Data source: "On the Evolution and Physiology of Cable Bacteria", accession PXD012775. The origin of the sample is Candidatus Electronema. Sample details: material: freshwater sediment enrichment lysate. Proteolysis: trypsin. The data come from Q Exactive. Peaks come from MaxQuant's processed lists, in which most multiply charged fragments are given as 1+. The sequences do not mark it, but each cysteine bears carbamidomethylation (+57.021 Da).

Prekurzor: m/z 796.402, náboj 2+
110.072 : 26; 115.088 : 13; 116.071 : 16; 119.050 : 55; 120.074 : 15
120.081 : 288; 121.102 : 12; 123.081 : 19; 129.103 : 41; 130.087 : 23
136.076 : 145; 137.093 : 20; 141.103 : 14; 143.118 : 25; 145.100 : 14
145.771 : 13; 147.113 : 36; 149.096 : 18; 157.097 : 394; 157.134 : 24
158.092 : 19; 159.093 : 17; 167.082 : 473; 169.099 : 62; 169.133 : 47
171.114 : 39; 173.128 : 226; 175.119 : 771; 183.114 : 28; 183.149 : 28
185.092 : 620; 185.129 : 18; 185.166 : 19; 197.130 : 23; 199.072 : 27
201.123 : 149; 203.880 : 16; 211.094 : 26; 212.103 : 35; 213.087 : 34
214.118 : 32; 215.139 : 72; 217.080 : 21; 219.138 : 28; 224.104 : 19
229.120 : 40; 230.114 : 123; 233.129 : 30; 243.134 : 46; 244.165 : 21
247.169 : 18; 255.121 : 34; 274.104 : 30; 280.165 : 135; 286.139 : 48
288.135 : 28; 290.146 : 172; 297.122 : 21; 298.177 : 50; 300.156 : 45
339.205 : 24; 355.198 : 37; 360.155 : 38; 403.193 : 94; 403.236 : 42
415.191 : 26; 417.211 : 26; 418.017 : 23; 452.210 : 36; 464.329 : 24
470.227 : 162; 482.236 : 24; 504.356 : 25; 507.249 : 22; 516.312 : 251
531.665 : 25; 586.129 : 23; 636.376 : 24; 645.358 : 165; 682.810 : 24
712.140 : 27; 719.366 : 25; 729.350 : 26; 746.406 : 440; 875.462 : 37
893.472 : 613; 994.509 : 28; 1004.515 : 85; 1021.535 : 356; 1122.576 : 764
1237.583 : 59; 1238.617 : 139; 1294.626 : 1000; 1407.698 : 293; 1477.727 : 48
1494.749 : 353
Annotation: 175.12 = y1+ +R, 290.15 = y2+ +D, 403.24 = y3+ +I, 516.31 = y4+ +I, 645.36 = y5+ +E, 746.41 = y6+ +T, 893.47 = y7+ +F, 1021.54 = y8+ +Q, 1122.58 = y9+ +T, 1237.58 = y10+ +D, 1294.63 = y11+ +G, 1407.70 = y12+ +L, 1494.75 = y13+ +S, 185.09 = b2+ +PS, 298.18 = b3+ +L, 355.20 = b4+ +G, 470.23 = b5+ +D, 158.09 = y1-NH3+, 875.46 = y7-H2O+, 1004.52 = y8-NH3+, 1477.73 = y13-NH3+, 167.08 = b2-H2O+, 280.17 = b3-H2O+, 452.21 = b5-H2O+, 157.10 = a2+, 143.12 = internal LG-CO, 171.11 = internal LG, 173.13 = internal SL-CO, 183.11 = internal SL-H2O, 199.07 = internal DT-H2O, 201.12 = internal SL, 212.10 = internal TQ-H2O, 215.14 = internal EI-CO, 217.08 = internal DT, 229.12 = internal ID, 230.11 = internal TQ, 243.13 = internal EI, 274.10 = internal GDT, 286.14 = internal LGD, 120.08 = imm F
Assignment: PSLGDTQFTEIIDR (almost certain)
Modified residues: none | Elemental formula: C69H110N18O25 | Calculated monoisotopic mass: 1590.7890 Da | Matched intensity: 83% | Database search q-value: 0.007 | Source protein: Small ribosomal subunit protein bS6 (rpsF, A0A521G1P9) | Position in protein: 12-25 | Neutral mass: 1590.789 Da | Order taken from the database: none